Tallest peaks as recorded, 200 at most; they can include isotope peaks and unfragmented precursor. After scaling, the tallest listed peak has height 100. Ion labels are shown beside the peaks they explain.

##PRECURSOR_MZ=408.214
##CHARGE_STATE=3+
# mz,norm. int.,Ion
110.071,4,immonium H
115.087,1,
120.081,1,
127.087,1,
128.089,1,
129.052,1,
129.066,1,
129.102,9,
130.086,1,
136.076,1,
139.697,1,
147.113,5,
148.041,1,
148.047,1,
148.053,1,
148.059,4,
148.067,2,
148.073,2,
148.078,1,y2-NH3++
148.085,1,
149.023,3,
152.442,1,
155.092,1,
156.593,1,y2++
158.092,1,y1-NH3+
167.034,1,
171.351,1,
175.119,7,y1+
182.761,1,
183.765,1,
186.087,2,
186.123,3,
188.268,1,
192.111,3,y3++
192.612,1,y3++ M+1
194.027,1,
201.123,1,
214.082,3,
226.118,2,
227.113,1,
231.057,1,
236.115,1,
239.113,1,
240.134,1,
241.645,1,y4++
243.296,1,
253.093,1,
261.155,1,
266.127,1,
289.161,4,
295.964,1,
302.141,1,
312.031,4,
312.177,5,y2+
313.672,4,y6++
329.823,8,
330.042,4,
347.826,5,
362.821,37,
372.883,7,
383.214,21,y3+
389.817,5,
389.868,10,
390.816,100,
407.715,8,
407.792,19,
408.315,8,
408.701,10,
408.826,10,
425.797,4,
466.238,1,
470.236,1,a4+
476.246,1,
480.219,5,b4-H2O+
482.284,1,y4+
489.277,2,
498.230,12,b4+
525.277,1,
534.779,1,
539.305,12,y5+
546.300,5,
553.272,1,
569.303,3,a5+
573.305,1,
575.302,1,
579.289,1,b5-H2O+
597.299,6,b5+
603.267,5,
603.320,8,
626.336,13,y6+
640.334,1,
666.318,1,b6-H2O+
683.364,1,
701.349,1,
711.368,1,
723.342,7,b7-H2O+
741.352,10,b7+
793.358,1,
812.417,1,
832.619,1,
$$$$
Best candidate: (cam)-THTTVSGVAHR, probability 60%; TH(cam)TTVSGVAHR, probability 5%

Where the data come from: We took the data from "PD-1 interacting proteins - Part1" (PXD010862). The analysed material came from Mus musculus. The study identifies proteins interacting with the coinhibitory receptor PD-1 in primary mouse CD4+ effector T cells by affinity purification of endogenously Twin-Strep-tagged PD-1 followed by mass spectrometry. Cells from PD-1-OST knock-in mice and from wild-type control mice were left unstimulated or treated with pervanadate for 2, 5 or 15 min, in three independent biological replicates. Short-term expanded CD4+ T cells were lysed in n-dodecyl-β-maltoside buffer. Affinity purification was on Strep-Tactin beads with D-biotin elution, then tryptic digestion. Analysis was on an Orbitrap Fusion Lumos using DDA HCD for the spectral library and SWATH-MS for quantification. Sample details: material: CD4+ effector T cells; extract: Strep-Tactin affinity purification of PD-1 complexes. enzyme=trypsin. These spectra were measured on Orbitrap Fusion Lumos. Multiply charged fragments may be listed at their singly charged m/z, since the data were charge-deconvoluted.